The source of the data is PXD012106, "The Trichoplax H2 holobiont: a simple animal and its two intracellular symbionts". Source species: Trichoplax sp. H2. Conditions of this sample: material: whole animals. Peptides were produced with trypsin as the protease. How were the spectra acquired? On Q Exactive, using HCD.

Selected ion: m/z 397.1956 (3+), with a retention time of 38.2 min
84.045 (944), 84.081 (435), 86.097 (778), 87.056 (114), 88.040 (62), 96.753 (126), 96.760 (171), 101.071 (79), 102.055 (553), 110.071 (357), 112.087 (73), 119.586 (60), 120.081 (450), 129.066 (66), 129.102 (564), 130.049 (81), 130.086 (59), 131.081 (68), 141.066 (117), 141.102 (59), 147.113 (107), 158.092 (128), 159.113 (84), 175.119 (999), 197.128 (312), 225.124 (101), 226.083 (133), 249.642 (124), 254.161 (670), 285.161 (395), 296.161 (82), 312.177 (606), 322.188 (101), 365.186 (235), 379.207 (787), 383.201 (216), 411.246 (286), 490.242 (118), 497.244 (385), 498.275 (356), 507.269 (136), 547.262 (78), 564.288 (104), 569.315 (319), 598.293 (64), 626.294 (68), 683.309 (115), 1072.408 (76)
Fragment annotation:
175.12 y1 +R
322.19 y2 +F
379.21 y3 +G
507.27 y4 +Q
564.29 y5 +G
254.16 b2 +RP
383.20 b3 +E
497.24 b4 +N
626.29 b5 +E
683.31 b6 +G
158.09 y1-NH3
490.24 y4-NH3
547.26 y5-NH3
598.29 a5
84.05 immonium E-H2O
87.06 immonium N
101.07 immonium Q
102.06 immonium E
112.09 immonium R-NH3
120.08 immonium F
Suggested sequence: RPENEGQGFR
Assignment confidence: 0.99
PTMs: none
Chemical formula: C49H76N18O17
Calculated monoisotopic mass: 1188.5636 Da
Error: +1.2 ppm
Intensity explained: 50%
Cleavages seen: 8 of 9
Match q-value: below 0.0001
Precursor neutral mass: 1188.565 Da